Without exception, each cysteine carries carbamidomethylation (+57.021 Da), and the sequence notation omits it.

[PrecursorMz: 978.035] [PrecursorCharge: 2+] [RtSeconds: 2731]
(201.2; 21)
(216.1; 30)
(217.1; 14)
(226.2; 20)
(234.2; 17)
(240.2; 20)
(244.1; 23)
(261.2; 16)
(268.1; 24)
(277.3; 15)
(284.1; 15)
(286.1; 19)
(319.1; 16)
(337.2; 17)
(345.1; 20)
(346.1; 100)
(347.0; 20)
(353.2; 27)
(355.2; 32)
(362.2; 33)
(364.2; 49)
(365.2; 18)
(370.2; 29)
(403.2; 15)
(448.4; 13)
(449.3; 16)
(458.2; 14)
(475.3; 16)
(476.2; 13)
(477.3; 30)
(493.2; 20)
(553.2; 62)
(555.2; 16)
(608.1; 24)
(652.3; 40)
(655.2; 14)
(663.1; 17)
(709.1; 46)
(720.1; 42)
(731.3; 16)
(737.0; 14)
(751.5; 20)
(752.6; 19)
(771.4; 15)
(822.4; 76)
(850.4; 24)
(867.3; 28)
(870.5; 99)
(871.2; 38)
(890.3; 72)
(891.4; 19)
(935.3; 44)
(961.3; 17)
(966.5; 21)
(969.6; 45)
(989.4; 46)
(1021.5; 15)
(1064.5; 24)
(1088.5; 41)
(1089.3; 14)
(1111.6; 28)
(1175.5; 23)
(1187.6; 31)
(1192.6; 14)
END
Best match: TNPGLSK(but)VVVGLGWDTNK (fairly confident)
Mods: butyrylation on K7; Chemical formula: C88H143N23O27; Calculated mass: 1954.0524 Da; Bonds covered: 13 of 17; Protein: General stress protein 16U (yceD, P80875); Position in protein: 16-33; Measured neutral mass: 1954.055 Da
Peak labels: 261.2 = y2, 362.2 = y3, 477.3 = y4, 663.1 = y5, 720.1 = y6, 890.3 = y8, 989.4 = y9, 1088.5 = y10, 1187.6 = y11, 737.0 = y13^2+, 822.4 = y15^2+, 870.5 = y16^2+, 216.1 = b2, 370.2 = b4, 867.3 = b8, 966.5 = b9, 244.1 = y2-17, 345.1 = y3-17, 353.2 = b4-17, 553.2 = b6-17, 850.4 = b8-17, 891.4 = y8 iso1, 1089.3 = y10 iso1

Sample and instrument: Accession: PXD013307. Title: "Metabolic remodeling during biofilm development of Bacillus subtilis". The sample originates from Bacillus subtilis subsp. subtilis NCIB 3610 = ATCC 6051 = DSM 10. Experimental condition: strain: NCIB 3610; material: pellicle biofilm cells; time: 28 h. Proteolysis was carried out with trypsin. The experiment used HCD for fragmentation. Fragment m/z values are accurate only to about 0.5.